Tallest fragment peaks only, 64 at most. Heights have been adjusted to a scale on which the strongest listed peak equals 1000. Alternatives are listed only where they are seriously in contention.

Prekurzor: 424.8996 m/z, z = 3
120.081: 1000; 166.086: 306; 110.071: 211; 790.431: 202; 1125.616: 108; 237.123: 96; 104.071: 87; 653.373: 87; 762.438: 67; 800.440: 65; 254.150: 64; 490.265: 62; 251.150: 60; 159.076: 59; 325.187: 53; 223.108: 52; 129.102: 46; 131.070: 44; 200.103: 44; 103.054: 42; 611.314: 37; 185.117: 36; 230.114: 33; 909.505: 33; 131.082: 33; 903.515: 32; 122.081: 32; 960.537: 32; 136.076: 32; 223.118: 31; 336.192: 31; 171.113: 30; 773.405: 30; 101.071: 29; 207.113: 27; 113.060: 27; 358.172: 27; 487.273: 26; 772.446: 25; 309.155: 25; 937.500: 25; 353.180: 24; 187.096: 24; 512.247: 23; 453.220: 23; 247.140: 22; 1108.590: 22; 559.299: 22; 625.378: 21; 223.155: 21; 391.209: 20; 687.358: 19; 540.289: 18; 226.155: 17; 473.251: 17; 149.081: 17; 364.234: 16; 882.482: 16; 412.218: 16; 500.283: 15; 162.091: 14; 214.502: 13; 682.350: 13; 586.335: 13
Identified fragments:
166.086,y1 +F
223.108,y2 +G
336.192,y3 +I
473.251,y4 +H
586.335,y5 +L
882.482,y8 +PAQ
1125.616,y10 +SR
391.209,b3 +FSR
559.299,b5 +PA
687.358,b6 +Q
800.440,b7 +L
937.500,b8 +H
1108.590,y10-NH3
207.113,a2
772.446,a7
909.505,a8
171.113,internal-IG
200.103,internal-AQ
223.155,internal-LH-CO
251.150,internal-LH
364.234,internal-LHI
101.071,immonium Q
110.071,immonium H
120.081,immonium F
Sequence: FSRPAQLHIGF (confidence 99%)
Modified residues: none; Calculated mass: 1271.6775 Da; Mass error: -0.4 ppm; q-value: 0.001; Protein: Ubiquitin-like modifier-activating enzyme 1 (UBA1, P22314)

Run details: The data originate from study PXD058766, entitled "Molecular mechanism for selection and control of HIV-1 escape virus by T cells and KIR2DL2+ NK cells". The study covers Homo sapiens and Human immunodeficiency virus 1. The study examines how HLA-C*12:02-restricted CD8+ T cells select an HIV-1 Pol escape mutant (PolV472A) and how KIR2DL2+ NK cells recognise cells infected with it. HLA class I immunopeptidomes were profiled from CD4.221-C*12:02 cells infected with wild-type NL4-3 or the PolV472A mutant virus, each sample split into odd and even HPLC fraction pools. Experimental condition: strain: CD4.221-C*12:02; material: B lymphoblastoid cells; treatment: HIV-1 NL4-3 PolV472A infection; genotype: virus Pol V472A mutant; time: 3 days post infection; extract: HLA class I peptides (W6/32 immunoprecipitation); fraction: odd fraction pool. Was there a digestion step? No, the peptides were measured without protease treatment. Data acquired on Q Exactive HF.